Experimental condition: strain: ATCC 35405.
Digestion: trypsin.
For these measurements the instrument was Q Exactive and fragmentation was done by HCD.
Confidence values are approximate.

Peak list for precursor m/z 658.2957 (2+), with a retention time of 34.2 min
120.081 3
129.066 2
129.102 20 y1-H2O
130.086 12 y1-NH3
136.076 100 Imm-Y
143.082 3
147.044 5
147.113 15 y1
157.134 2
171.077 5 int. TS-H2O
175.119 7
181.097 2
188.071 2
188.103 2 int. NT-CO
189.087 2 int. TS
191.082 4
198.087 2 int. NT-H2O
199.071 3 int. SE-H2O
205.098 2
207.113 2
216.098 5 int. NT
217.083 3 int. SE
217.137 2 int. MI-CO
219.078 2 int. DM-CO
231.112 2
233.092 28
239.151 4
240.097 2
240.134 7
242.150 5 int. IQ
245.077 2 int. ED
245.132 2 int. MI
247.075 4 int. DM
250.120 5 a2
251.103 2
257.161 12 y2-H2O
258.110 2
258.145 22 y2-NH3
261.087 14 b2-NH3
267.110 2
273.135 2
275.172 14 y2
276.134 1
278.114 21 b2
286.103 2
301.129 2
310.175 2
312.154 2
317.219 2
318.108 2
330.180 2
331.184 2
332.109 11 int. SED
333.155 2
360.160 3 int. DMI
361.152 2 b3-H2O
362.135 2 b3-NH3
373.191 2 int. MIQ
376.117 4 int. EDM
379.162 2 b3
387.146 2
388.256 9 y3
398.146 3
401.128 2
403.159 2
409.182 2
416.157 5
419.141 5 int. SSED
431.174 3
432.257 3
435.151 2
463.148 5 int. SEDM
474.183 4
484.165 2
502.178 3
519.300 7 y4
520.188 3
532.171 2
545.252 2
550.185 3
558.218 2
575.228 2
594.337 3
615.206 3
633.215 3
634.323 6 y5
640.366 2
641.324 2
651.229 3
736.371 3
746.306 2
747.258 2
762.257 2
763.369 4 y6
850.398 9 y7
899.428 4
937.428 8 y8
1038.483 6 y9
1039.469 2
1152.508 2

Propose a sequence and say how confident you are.
YNTSSEDMIQK
Match confidence: almost certain, 99%
Other candidates: none close